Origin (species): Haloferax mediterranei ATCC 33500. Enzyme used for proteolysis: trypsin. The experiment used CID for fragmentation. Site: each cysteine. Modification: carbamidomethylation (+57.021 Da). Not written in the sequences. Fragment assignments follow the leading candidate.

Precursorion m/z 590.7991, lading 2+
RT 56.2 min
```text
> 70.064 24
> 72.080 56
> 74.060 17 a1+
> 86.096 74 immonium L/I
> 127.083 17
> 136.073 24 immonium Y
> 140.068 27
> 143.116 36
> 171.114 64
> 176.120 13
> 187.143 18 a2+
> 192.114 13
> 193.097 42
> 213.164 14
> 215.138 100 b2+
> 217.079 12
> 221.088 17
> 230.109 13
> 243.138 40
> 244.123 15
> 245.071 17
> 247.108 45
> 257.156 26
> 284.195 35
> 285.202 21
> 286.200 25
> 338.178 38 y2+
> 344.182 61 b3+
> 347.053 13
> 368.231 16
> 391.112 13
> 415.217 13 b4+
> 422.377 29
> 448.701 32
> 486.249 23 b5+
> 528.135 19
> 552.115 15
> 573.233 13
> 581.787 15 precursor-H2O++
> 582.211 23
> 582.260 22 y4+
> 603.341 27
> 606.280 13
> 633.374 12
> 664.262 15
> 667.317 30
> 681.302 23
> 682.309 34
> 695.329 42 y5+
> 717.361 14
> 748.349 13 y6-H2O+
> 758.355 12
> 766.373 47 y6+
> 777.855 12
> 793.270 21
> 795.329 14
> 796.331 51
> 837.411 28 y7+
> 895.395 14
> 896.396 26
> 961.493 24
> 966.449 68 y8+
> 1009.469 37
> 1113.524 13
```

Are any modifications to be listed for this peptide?
Modifications to report: none.

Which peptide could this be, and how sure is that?
TLEAALEDYR [high, 99%]

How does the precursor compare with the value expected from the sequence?
Compared with the calculated m/z (590.7959), the error amounts to +5.5 ppm.

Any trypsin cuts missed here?
Zero missed sites.

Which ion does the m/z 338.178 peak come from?
Peak at m/z 338.178, assigned y2+: the last 2 residues (YR), charge 1+.

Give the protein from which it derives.
Bifunctional oligoribonuclease/PAP phosphatase NrnA (HFX_0713, I3R2H6), residues 338 to 347.